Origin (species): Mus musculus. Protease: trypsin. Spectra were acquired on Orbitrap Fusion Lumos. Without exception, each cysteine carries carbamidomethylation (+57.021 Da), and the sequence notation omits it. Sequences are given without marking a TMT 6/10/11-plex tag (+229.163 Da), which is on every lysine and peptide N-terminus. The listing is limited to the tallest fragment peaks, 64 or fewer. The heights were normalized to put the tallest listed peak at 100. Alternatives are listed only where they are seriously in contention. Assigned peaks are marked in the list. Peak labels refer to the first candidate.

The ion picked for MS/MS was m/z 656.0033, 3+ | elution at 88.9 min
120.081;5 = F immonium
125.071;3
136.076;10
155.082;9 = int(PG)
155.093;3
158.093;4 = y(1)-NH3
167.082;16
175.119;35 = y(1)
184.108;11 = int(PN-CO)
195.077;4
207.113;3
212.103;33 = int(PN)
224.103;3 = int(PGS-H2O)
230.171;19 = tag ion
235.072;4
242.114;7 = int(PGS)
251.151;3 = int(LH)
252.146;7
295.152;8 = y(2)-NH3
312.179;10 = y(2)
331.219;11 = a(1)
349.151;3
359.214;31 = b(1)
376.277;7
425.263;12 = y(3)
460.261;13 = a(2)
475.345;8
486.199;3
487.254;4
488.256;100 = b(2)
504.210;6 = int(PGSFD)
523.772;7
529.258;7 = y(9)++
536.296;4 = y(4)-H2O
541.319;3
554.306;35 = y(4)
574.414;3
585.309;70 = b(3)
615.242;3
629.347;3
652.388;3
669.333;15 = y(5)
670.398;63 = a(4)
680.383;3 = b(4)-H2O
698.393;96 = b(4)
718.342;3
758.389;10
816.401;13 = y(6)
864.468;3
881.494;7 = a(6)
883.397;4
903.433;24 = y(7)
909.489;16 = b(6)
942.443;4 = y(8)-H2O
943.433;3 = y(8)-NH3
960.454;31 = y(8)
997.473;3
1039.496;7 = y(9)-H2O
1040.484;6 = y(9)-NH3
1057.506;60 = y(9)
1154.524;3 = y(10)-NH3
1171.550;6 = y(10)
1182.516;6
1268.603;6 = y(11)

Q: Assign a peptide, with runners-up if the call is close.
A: EEPLPNPGSFDELHR, probability 99%

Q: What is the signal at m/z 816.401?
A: The peak at m/z 816.401 is the ion y(6), which here means the last 6 residues (FDELHR), charge 1+.

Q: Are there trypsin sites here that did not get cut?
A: No, none.

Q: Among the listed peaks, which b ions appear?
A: b1, b2, b3, b4 and b6.

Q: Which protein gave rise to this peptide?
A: Mitochondrial import receptor subunit TOM40B (Tomm40l, Q9CZR3), residues 21 to 35.